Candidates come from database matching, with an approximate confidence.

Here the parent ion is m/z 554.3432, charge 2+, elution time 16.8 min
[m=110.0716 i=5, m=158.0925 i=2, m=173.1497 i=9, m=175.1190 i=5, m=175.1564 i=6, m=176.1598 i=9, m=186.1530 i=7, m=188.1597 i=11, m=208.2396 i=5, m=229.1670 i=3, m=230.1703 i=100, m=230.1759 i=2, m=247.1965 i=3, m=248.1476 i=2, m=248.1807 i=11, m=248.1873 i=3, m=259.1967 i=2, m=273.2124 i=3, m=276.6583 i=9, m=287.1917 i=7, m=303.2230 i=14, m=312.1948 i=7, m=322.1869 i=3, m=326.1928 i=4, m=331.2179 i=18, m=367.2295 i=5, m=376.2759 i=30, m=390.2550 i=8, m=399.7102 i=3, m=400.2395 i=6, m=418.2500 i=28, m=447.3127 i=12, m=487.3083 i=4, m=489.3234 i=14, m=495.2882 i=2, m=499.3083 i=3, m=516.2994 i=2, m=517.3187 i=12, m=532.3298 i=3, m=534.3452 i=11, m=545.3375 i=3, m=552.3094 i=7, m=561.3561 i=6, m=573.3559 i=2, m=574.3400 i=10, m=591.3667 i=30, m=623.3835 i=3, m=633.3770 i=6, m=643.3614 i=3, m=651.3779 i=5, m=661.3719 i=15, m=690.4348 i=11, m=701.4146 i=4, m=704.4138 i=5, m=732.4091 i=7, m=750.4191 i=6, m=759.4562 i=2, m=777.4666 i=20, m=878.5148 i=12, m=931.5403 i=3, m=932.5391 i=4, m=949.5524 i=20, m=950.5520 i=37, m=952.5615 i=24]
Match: (tmt)-TSVGSAK(tmt)
ID confidence: 0.99
Mods: a TMT 6/10/11-plex tag on the N-terminus and a TMT 6/10/11-plex tag on K7; Chemical formula: C42[13C]8H88N10[15N]2O15; Error: +1.6 ppm; Explained intensity: 58%; Backbone bonds with an ion: 6 of 6; Taxon: Homo sapiens; Residues whose order the peaks leave open: none
Fragment ions:
[m=110.0716 i=5 [?], m=158.0925 i=2 [?], m=173.1497 i=9 [?], m=175.1190 i=5 [?], m=175.1564 i=6 [?], m=176.1598 i=9 [?], m=186.1530 i=7 [?], m=188.1597 i=11 [?], m=208.2396 i=5 [?], m=229.1670 i=3 [?], m=230.1703 i=100 [tag ion], m=230.1759 i=2 [?], m=247.1965 i=3 [?], m=248.1476 i=2 [?], m=248.1807 i=11 [?], m=248.1873 i=3 [?], m=259.1967 i=2 [?], m=273.2124 i=3 [?], m=276.6583 i=9 [?], m=287.1917 i=7 [?], m=303.2230 i=14 [a1], m=312.1948 i=7 [?], m=322.1869 i=3 [?], m=326.1928 i=4 [?], m=331.2179 i=18 [b1], m=367.2295 i=5 [?], m=376.2759 i=30 [y1], m=390.2550 i=8 [a2], m=399.7102 i=3 [?], m=400.2395 i=6 [b2-H2O], m=418.2500 i=28 [b2], m=447.3127 i=12 [y2], m=487.3083 i=4 [?], m=489.3234 i=14 [a3], m=495.2882 i=2 [?], m=499.3083 i=3 [b3-H2O], m=516.2994 i=2 [?], m=517.3187 i=12 [b3], m=532.3298 i=3 [?], m=534.3452 i=11 [y3], m=545.3375 i=3 [parent-H2O^2+], m=552.3094 i=7 [?], m=561.3561 i=6 [?], m=573.3559 i=2 [y4-H2O], m=574.3400 i=10 [b4], m=591.3667 i=30 [y4], m=623.3835 i=3 [?], m=633.3770 i=6 [a5], m=643.3614 i=3 [b5-H2O], m=651.3779 i=5 [?], m=661.3719 i=15 [b5], m=690.4348 i=11 [y5], m=701.4146 i=4 [?], m=704.4138 i=5 [a6], m=732.4091 i=7 [b6], m=750.4191 i=6 [?], m=759.4562 i=2 [y6-H2O], m=777.4666 i=20 [y6], m=878.5148 i=12 [?], m=931.5403 i=3 [?], m=932.5391 i=4 [?], m=949.5524 i=20 [?], m=950.5520 i=37 [?], m=952.5615 i=24 [?]]

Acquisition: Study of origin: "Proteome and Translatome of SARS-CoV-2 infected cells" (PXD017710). The biological material was derived from Homo sapiens. The sample: run type: fraction series; material: cells; fraction: 5. Proteolytic enzyme: trypsin. Instrument = Q Exactive HF; fragmentation = HCD.